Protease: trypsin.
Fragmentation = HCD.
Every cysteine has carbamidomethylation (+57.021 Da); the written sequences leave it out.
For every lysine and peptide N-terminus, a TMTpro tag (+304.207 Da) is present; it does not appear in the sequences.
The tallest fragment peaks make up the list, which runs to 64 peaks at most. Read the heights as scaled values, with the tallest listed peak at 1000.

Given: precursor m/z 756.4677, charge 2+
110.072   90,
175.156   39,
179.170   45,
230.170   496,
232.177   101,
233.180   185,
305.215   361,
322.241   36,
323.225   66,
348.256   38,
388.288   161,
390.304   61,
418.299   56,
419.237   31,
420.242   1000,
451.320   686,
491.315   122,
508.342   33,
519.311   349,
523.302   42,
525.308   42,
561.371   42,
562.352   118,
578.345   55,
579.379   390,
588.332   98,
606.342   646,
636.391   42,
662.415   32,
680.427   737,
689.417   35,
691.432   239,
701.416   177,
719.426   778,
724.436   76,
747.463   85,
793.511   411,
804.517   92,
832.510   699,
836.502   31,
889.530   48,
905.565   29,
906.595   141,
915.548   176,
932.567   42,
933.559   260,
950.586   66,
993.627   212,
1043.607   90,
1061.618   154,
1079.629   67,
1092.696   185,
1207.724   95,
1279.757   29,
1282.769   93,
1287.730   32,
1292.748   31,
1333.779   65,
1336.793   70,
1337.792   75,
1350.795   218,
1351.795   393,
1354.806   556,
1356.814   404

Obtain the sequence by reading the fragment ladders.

Precursor at m/z 756.4677 and 2+, hence neutral mass 1510.921 Da.

y ladder as read from the C-terminus, with water plus a proton (19.018) as the base:
y1 451.320: +432.302 = K(+304.21)
y2 579.379: +128.059 = Q
y3 680.427: +101.048 = T
y4 793.511: +113.084 = L/I
y5 906.595: +113.084 = L/I
y6 993.627: +87.032 = S
y7 1092.696: +99.069 = V
From the last y ion to the whole peptide (MH+): 419.23 = D with the terminal +304.21

b-ion ladder, read starting at the N-terminus, from a single proton (1.007):
b1 420.242: +419.235 = D with the terminal +304.21
b2 519.311: +99.069 = V
b3 606.342: +87.031 = S
b4 719.426: +113.084 = L/I
b5 832.510: +113.084 = L/I
b6 933.559: +101.049 = T
b7 1061.618: +128.059 = Q
From the last b ion to the whole peptide (MH+, less water): 432.30 = K(+304.21)

The sequence assigned to this spectrum is DVSLLTQK, and its computed mass is 1510.922 Da. Note that the steps do not separate L from I.

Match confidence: firm
Fragment ions:
451.320	y1
579.379	y2
680.427	y3
793.511	y4
906.595	y5
993.627	y6
1092.696	y7
420.242	b1
519.311	b2
606.342	b3
719.426	b4
832.510	b5
933.559	b6
1061.618	b7
561.371	y2-H2O
562.352	y2-NH3
662.415	y3-H2O
588.332	b3-H2O
701.416	b4-H2O
915.548	b6-H2O
1043.607	b7-H2O
491.315	a2
578.345	a3
691.432	a4
804.517	a5
905.565	a6
747.463	parent-H2O^2+
305.215	whole tag